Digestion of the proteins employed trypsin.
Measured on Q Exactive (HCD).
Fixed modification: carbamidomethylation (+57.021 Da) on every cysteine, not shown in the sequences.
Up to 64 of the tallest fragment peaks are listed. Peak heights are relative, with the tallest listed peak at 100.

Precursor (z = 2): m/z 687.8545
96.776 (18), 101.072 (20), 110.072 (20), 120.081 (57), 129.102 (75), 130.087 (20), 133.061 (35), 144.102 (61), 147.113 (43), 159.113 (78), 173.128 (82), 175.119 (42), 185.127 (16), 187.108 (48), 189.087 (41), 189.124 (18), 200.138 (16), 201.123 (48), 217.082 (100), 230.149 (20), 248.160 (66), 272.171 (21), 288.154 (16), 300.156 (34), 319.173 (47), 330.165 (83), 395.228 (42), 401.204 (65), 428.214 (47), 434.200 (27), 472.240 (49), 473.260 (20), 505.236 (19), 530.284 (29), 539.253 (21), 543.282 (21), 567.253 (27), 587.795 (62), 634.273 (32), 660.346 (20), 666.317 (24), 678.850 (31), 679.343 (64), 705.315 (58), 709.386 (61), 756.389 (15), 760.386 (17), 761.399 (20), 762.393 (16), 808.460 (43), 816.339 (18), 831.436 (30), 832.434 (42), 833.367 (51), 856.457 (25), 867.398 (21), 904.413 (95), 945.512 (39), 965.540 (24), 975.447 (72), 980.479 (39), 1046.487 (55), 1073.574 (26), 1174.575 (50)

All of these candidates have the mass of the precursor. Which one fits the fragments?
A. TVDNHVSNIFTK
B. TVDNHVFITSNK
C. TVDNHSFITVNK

A = TVDNHVSNIFTK.

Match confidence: 99%
Fragment annotation:
147.113	y1+
248.160	y2+
395.228	y3+
709.386	y6+
808.460	y7+
945.512	y8+
473.260	y8++
530.284	y9++
1174.575	y10+
587.795	y10++
201.123	b2+
567.253	b5+
666.317	b6+
867.398	b8+
434.200	b8++
980.479	b9+
129.102	y1-H2O+
130.087	y1-NH3+
230.149	y2-H2O+
173.128	a2+
288.154	a3+
539.253	a5+
678.850	precursor-H2O++
679.343	precursor-NH3++
110.072	H immonium
120.081	F immonium